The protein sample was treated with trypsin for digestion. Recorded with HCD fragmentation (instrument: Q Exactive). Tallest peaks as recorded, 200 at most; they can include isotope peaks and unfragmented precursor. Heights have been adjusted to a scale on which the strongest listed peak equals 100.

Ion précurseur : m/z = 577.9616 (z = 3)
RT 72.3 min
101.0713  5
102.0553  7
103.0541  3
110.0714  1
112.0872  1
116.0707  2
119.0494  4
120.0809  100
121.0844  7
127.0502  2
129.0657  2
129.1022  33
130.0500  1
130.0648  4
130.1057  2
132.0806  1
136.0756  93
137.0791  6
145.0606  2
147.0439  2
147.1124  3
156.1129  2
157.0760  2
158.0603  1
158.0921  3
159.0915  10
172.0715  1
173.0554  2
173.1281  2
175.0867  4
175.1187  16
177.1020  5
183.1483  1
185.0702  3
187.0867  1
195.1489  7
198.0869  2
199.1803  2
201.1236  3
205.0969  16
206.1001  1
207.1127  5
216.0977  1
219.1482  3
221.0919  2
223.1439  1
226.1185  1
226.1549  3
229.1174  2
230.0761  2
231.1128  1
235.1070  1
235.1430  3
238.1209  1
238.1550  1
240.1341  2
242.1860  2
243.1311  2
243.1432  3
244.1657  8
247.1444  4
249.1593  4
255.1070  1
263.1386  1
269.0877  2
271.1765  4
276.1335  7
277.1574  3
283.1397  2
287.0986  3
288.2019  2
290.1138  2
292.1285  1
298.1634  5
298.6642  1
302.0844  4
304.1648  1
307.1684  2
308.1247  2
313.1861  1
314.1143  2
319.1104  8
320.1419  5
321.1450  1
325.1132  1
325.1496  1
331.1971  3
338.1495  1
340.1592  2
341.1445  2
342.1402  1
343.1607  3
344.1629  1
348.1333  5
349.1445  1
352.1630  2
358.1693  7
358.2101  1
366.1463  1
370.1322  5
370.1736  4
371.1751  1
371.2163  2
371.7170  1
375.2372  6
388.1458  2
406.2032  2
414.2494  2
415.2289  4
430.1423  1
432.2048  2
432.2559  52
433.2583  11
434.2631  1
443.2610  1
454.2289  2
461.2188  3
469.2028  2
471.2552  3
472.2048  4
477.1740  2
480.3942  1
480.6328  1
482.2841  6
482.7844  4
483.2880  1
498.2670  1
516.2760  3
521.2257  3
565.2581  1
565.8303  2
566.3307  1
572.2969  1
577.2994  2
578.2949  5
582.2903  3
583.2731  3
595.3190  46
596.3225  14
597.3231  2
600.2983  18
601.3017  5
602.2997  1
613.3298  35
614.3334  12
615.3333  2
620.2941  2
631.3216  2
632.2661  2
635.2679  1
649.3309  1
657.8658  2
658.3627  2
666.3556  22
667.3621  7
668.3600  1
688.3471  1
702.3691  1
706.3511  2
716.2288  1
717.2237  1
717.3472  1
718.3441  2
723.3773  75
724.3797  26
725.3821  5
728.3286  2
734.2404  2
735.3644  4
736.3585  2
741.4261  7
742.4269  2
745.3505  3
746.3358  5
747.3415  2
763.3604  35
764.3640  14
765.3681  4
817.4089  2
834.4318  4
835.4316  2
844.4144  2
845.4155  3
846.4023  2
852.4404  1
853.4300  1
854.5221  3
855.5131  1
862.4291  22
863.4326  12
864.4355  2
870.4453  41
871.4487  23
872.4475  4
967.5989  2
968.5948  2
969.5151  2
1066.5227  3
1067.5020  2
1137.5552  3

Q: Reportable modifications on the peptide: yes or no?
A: None.

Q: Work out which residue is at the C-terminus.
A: Arginine, written R.

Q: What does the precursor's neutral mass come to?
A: Neutral mass: 1730.863 Da; formula: (m/z − 1.00728) × 3.

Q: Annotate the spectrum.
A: 175.1187 = y1 +R, 288.2019 = y2 +L, 375.2372 = y3 +S, 432.2559 = y4 +G, 595.3190 = y5 +Y, 298.1634 = y5++, 666.3556 = y6 +A, 723.3773 = y7 +G, 870.4453 = y8 +F, 969.5151 = y9 +V, 243.1432 = b2 +KN, 358.1693 = b3 +D, 471.2552 = b4 +L, 600.2983 = b5 +E, 763.3604 = b6 +Y, 862.4291 = b7 +V, 1066.5227 = b9 +FG, 1137.5552 = b10 +A, 158.0921 = y1-NH3, 271.1765 = y2-NH3, 358.2101 = y3-NH3, 414.2494 = y4-H2O, 415.2289 = y4-NH3, 649.3309 = y6-NH3, 706.3511 = y7-NH3, 852.4404 = y8-H2O, 736.3585 = y13-H2O++, 226.1185 = b2-NH3, 340.1592 = b3-H2O, 341.1445 = b3-NH3, 454.2289 = b4-NH3, 582.2903 = b5-H2O, 583.2731 = b5-NH3, 745.3505 = b6-H2O, 746.3358 = b6-NH3, 844.4144 = b7-H2O, 443.2610 = a4, 735.3644 = a6, 834.4318 = a7, 101.0713 = internal GA-CO, 127.0502 = internal GS-H2O, 129.0657 = internal GA, 145.0606 = internal GS, 173.1281 = internal SL-CO, 177.1020 = internal FG-CO, 201.1236 = internal SL, 205.0969 = internal FG, 207.1127 = internal AY-CO, 219.1482 = internal VF-CO, 221.0919 = internal YG, 229.1174 = internal DL, 230.0761 = internal ND, 235.1070 = internal AY, 235.1430 = internal YV-CO, 243.1311 = internal LE, 247.1444 = internal VF, 263.1386 = internal YV, 276.1335 = internal FGA, 290.1138 = internal YGS-H2O, 292.1285 = internal GAY, 304.1648 = internal VFG, 308.1247 = internal YGS, 343.1607 = internal NDL, 472.2048 = internal NDLE, 521.2257 = internal DLEY, 102.0553 = imm. E, 112.0872 = imm. R-NH3, 120.0809 = imm. F, 136.0756 = imm. Y, 121.0844 = imm. F M+1, 137.0791 = imm. Y M+1, 206.1001 = internal FG M+1, 298.6642 = y5++ M+1, 344.1629 = internal NDL M+1, 433.2583 = y4 M+1, 434.2631 = y4 M+2, 596.3225 = y5 M+1, 597.3231 = y5 M+2, 601.3017 = b5 M+1, 602.2997 = b5 M+2, 667.3621 = y6 M+1, 668.3600 = y6 M+2, 724.3797 = y7 M+1, 725.3821 = y7 M+2, 747.3415 = b6-NH3 M+1, 764.3640 = b6 M+1, 765.3681 = b6 M+2, 835.4316 = a7 M+1, 863.4326 = b7 M+1, 864.4355 = b7 M+2, 871.4487 = y8 M+1, 872.4475 = y8 M+2

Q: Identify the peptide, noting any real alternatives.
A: KNDLEYVFGAYGSLR (prob. 0.99)

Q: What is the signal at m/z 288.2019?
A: m/z 288.2019 is assigned as y2, that is, the last 2 residues (LR), charge 1+.

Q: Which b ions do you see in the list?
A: b2, b3, b4, b5, b6, b7, b9 and b10.